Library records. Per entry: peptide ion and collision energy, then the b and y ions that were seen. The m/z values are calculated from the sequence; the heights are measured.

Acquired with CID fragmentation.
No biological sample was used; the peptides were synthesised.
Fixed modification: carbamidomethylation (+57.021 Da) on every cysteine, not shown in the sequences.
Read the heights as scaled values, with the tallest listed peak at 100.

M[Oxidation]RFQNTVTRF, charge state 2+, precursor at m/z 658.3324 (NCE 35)
[
304.144		2.6 b2
322.187		2.3 y2
369.201		0.6 y6(2+)
397.684		0.9 b6(2+)
423.235		3.4 y3
433.230		1.3 y7(2+)
451.212		0.2 b3
506.764		2.1 y8(2+)
522.303		4.3 y4
575.793		29.9 b9(2+)
579.271		4.7 b4
584.815		100.0 y9(2+)
623.351		8.8 y5
693.314		4.9 b5
737.394		6.4 y6
794.361		2.1 b6
865.453		4.7 y7
893.430		10.2 b7
994.477		5.5 b8
1012.521		20.5 y8
]

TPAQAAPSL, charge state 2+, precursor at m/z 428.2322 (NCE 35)
[
132.102		7.9 y1
199.108		1.0 b2
219.134		5.4 y2
270.145		0.9 b3
316.187		74.9 y3
387.224		10.5 y4
398.203		4.8 b4
458.261		2.4 y5
469.241		12.3 b5
540.278		100.0 b6
586.320		1.2 y6
637.330		7.3 b7
657.357		0.2 y7
724.362		46.6 b8
754.409		0.1 y8
]

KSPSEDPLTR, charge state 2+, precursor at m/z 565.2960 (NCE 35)
[
175.119		1.4 y1
216.134		6.2 b2
265.134		0.1 b5(2+)
276.167		1.1 y2
301.169		0.1 y5(2+)
313.187		0.2 b3
322.648		0.2 b6(2+)
371.174		0.2 b7(2+)
389.251		0.5 y3
400.219		1.7 b4
409.206		1.2 y7(2+)
427.716		0.3 b8(2+)
457.733		61.2 y8(2+)
478.240		0.4 b9(2+)
486.303		100.0 y4
501.249		38.7 y9(2+)
529.262		2.7 b5
601.330		9.9 y5
644.289		51.6 b6
730.373		6.7 y6
741.341		0.4 b7
817.405		11.9 y7
854.425		1.1 b8
914.458		68.8 y8
955.473		2.0 b9
1001.490		31.1 y9
]

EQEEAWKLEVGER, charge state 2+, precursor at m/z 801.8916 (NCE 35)
[
258.108		2.2 b2
304.162		1.2 y2
361.183		23.7 y3
387.151		4.8 b3
451.206		0.3 b7(2+)
460.251		46.2 y4
508.780		2.4 y8(2+)
516.194		4.6 b4
544.298		9.1 y9(2+)
572.269		3.6 b9(2+)
587.231		6.6 b5
589.294		62.3 y5
608.820		27.1 y10(2+)
621.804		1.6 b10(2+)
650.314		2.7 b11(2+)
673.341		35.7 y11(2+)
702.378		100.0 y6
737.370		30.5 y12(2+)
773.310		23.6 b6
830.473		77.7 y7
901.405		5.3 b7
1014.489		20.5 b8
1016.552		86.6 y8
1087.589		53.6 y9
1143.532		20.3 b9
1216.632		23.6 y10
1242.600		9.0 b10
1299.622		2.6 b11
1345.675		13.8 y11
1428.664		5.6 b12
]

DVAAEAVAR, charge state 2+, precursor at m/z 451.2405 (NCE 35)
[
175.119		4.3 y1
215.103		45.7 b2
246.156		13.6 y2
273.156		0.6 y5(2+)
286.140		22.4 b3
308.674		0.7 y6(2+)
344.193		6.6 y7(2+)
345.224		16.5 y3
357.177		22.6 b4
393.727		0.7 y8(2+)
416.262		24.1 y4
486.219		11.7 b5
545.304		31.1 y5
557.257		12.5 b6
616.341		31.9 y6
656.325		11.1 b7
687.378		100.0 y7
727.362		5.9 b8
]

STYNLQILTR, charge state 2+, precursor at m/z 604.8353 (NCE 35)
[
175.119		2.9 y1
189.087		4.1 b2
276.167		60.5 y2
352.150		2.4 b3
372.242		1.0 y6(2+)
389.251		59.2 y3
429.264		0.6 y7(2+)
466.193		10.4 b4
502.335		74.7 y4
510.795		100.0 y8(2+)
561.319		17.6 y9(2+)
579.277		33.4 b5
630.393		96.6 y5
707.336		12.5 b6
743.477		33.9 y6
820.420		17.2 b7
857.520		40.2 y7
933.504		22.6 b8
1020.584		29.0 y8
1034.552		4.6 b9
1121.631		0.1 y9
]

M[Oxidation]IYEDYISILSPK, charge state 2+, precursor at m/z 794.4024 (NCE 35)
[
244.166		6.4 y2
261.127		11.7 b2
331.198		40.7 y3
379.245		0.3 y7(2+)
424.190		23.4 b3
444.282		10.0 y4
518.290		0.2 y9(2+)
553.233		10.0 b4
557.366		12.5 y5
582.811		0.2 y10(2+)
644.398		57.2 y6
664.343		2.0 y11(2+)
668.260		12.4 b5
720.885		1.2 y12(2+)
757.482		33.4 y7
831.323		11.2 b6
920.545		27.8 y8
944.407		21.6 b7
1031.439		6.8 b8
1035.572		47.8 y9
1144.523		7.6 b9
1164.615		54.1 y10
1257.607		29.5 b10
1327.678		100.0 y11
1344.639		7.3 b11
1440.762		2.1 y12
1441.692		1.6 b12
]

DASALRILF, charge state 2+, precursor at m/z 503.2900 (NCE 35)
[
166.086		35.7 y1
187.071		8.4 b2
274.103		6.4 b3
279.170		16.4 y2
307.666		0.8 b6(2+)
331.223		0.2 y5(2+)
345.140		6.8 b4
364.208		11.7 b7(2+)
366.742		0.5 y6(2+)
392.254		6.3 y3
410.258		14.1 y7(2+)
420.751		95.1 b8(2+)
445.777		1.2 y8(2+)
458.225		11.7 b5
548.355		23.1 y4
614.326		15.9 b6
661.440		27.8 y5
727.410		47.0 b7
732.477		15.0 y6
819.509		22.8 y7
840.494		100.0 b8
]

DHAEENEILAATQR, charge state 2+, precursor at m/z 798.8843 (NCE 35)
[
253.093		40.7 b2
303.178		7.0 y2
324.130		26.6 b3
404.225		44.6 y3
413.154		0.4 b7(2+)
451.259		0.4 y8(2+)
453.173		23.4 b4
475.262		81.8 y4
526.238		1.4 b9(2+)
546.299		100.0 y5
582.215		30.3 b5
597.275		0.8 b11(2+)
637.323		0.5 y11(2+)
647.799		0.6 b12(2+)
659.383		84.6 y6
672.841		1.5 y12(2+)
696.258		16.4 b6
741.371		76.6 y13(2+)
772.468		55.1 y7
825.301		36.3 b7
901.510		29.2 y8
938.385		63.9 b8
1015.553		61.9 y9
1051.469		68.9 b9
1122.506		53.3 b10
1144.596		51.4 y10
1193.543		44.2 b11
1273.638		61.2 y11
1294.591		5.8 b12
1344.675		89.9 y12
1422.650		4.3 b13
]